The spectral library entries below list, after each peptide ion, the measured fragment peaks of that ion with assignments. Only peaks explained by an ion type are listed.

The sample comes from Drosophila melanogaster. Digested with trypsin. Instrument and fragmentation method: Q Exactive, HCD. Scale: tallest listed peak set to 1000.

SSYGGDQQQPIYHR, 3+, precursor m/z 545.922
* 136.076, 653 "immonium Y"
* 147.076, 204 "a2"
* 158.092, 40 "y1-NH3"
* 175.071, 112 "b2"
* 175.119, 308 "y1"
* 216.098, 77 "int. DQ-CO"
* 221.092, 40 "int. YG"
* 230.076, 58 "int. GGD"
* 244.092, 95 "int. DQ"
* 257.124, 68 "int. QQ"
* 312.177, 208 "y2"
* 320.124, 65 "b3-H2O"
* 358.133, 85 "int. GGDQ"
* 372.149, 39 "int. DQQ"
* 393.141, 63 "int. YGGD"
* 475.240, 263 "y3"
* 526.767, 51 "y8-NH3(2+)"
* 588.326, 78 "y4"
* 649.818, 79 "y11(2+)"
* 685.376, 1000 "y5"
* 731.343, 42 "y12(2+)"
* 796.403, 86 "y6-NH3"
* 813.436, 201 "y6"
* 924.473, 60 "y7-NH3"
* 941.496, 111 "y7"
How sure: 99%

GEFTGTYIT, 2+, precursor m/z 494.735
* 74.061, 361 "immonium T"
* 84.045, 49 "immonium E-H2O"
* 86.097, 1000 "immonium L/I"
* 102.055, 283 "y1-H2O"
* 120.066, 795 "y1"
* 120.080, 555 "immonium F"
* 136.076, 516 "immonium Y"
* 159.076, 237 "a2"
* 187.071, 161 "b2"
* 215.139, 35 "y2-H2O"
* 221.128, 38 "int. FT-CO"
* 231.113, 34 "int. FT-H2O"
* 233.149, 59 "y2"
* 237.124, 27 "int. TY-CO"
* 242.113, 82 "int. TGT-H2O"
* 249.123, 90 "int. FT"
* 260.124, 52 "int. TGT"
* 265.117, 28 "int. TY"
* 277.120, 37 "int. EF"
* 304.129, 110 "int. GTY-H2O"
* 322.139, 35 "int. GTY"
* 334.140, 41 "b3"
* 378.200, 22 "y3-H2O"
* 407.191, 22 "int. FTGT"
* 423.186, 25 "int. TGTY"
* 575.242, 35 "b6-H2O"
* 738.309, 41 "b7-H2O"
How sure: 98%

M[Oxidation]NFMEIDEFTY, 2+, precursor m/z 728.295
* 102.055, 108 "immonium E"
* 120.081, 1000 "immonium F"
* 136.076, 438 "immonium Y"
* 182.081, 382 "y1"
* 262.086, 243 "b2"
* 265.117, 55 "y2-H2O"
* 283.128, 320 "y2"
* 345.154, 71 "b3-CH4SO"
* 409.153, 340 "b3"
* 412.187, 72 "y3-H2O"
* 540.191, 103 "b4"
* 669.236, 112 "b5"
How sure: 99%